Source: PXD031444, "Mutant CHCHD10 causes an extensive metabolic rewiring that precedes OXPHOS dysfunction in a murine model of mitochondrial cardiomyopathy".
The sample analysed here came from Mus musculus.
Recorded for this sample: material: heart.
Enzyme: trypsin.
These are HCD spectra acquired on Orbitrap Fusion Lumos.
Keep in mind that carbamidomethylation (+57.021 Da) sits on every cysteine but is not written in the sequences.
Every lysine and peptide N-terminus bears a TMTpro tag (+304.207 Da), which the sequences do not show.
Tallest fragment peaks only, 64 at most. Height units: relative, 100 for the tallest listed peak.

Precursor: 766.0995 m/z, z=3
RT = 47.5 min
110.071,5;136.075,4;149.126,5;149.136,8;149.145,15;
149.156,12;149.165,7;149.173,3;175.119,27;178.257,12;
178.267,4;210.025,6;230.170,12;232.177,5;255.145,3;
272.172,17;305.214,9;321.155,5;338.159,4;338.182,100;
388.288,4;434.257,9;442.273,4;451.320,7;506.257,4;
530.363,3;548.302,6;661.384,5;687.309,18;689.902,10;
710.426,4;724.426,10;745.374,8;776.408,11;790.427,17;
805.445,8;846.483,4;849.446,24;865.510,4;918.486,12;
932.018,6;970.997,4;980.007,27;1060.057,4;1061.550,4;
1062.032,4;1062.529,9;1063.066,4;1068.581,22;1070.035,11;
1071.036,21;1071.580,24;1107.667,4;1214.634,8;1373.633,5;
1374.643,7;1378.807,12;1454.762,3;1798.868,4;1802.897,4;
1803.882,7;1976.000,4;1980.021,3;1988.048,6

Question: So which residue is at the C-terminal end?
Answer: Arginine (R).

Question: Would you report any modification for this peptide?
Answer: No modification to report.

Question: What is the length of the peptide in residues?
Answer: The peptide has 14 residues.

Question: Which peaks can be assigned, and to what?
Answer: y1 +R (175.12), y4 +TTE (506.26), y7 +PFV (849.45), y9 +PK (1378.81), y9(2+) (689.90), y13(2+) (932.02), b1 +E (434.26), b2 +N (548.30), b3 +L (661.38), b4 +E (790.43), b5 +Q (918.49), b7(2+) +PK (724.43), b9(2+) +PF (846.48), cleaved tag (305.21)

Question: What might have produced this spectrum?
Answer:
#1 ENLEQPKPFVTTER	99%

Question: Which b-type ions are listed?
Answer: b1, b2, b3, b4, b5, b7 and b9.

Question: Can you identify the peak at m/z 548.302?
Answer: The ion at m/z 548.302 is b2, corresponding to the first 2 residues (EN), charge 1+.